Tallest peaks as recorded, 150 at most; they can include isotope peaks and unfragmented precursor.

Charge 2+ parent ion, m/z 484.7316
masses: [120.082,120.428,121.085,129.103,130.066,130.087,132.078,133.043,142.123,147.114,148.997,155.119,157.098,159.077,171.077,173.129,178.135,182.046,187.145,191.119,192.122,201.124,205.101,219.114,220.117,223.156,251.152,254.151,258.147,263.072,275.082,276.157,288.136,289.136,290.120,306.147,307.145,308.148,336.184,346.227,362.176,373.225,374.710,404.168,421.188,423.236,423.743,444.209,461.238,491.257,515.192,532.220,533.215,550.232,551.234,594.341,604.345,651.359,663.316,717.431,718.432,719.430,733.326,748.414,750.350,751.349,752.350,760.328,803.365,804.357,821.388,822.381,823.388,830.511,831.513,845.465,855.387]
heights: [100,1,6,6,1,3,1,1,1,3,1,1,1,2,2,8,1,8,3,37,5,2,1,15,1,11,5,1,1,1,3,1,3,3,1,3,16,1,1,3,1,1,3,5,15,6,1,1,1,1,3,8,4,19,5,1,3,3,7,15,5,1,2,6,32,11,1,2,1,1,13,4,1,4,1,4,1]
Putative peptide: FASIENC(cam)K
Reliability: high, 99%
PTMs: carbamidomethylation on C7; Mass error: +5.5 ppm; Explained intensity: 73%; Observed mass: 967.449 Da; Residues the ladder does not order: none
Identified fragments: 120.082 imm F; 121.085 imm F isotope; 129.103 y1-H2O+; 130.087 y1-NH3+; 133.043 imm C(cam); 147.114 y1+; 159.077 internal AS; 173.129 internal SI-CO; 191.119 a2+; 192.122 a2+ isotope; 201.124 internal SI; 219.114 b2+; 220.117 b2+ isotope; 275.082 internal NC(cam); 288.136 b3-H2O+; 289.136 y2-H2O+; 290.120 y2-NH3+; 306.147 b3+; 307.145 y2+; 308.148 y2+ isotope; 421.188 y3+; 444.209 internal SIEN; 532.220 y4-H2O+; 550.232 y4+; 551.234 y4+ isotope; 663.316 y5+; 733.326 y6-NH3+; 750.350 y6+; 751.349 y6+ isotope; 752.350 y6+ 2nd isotope; 804.357 y7-NH3+; 821.388 y7+

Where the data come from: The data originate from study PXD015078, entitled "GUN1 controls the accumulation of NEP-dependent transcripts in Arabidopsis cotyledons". Material from Arabidopsis thaliana was analysed. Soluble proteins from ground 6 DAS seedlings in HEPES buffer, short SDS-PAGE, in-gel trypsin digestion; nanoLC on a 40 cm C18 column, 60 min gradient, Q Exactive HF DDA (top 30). Sample conditions: strain: Col-0; genotype: wild type; material: seedlings (cotyledons); treatment: lincomycin; time: 6 days after sowing; extract: soluble protein fraction. Enzyme: trypsin.